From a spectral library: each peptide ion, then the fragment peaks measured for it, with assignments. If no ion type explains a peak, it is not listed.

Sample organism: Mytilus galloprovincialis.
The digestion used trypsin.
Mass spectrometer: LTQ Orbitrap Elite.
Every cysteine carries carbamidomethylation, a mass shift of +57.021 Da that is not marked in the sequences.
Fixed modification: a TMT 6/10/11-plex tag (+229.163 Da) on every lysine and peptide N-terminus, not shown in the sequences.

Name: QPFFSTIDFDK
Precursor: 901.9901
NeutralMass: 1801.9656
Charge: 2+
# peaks
120.081:13 immonium F; 230.170:100 cleaved tag; 330.234:50 a1; 358.229:59 b1; 376.276:31 y1;
392.197:6 internal PFF; 491.302:9 y2; 638.369:17 y3; 753.396:16 y4; 866.487:7 y5;
967.519:13 y6; 1050.573:13 b7; 1054.556:8 y7; 1348.704:9 y9; 1445.743:42 y10
$$$$
Estimated probability: 0.99

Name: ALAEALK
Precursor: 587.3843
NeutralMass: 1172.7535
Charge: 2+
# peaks
230.170:100 cleaved tag; 272.126:4 internal AEA; 273.212:21 a1; 301.207:31 b1; 314.171:5 internal LAE;
376.276:35 y1; 386.297:7 a2; 414.291:22 b2; 485.329:14 b3; 489.361:15 y2;
560.395:12 y3; 614.372:34 b4; 657.416:7 a5; 685.410:34 b5; 689.440:15 y4;
760.476:18 y5; 798.492:9 b6; 873.561:13 y6
$$$$
Estimated probability: 0.98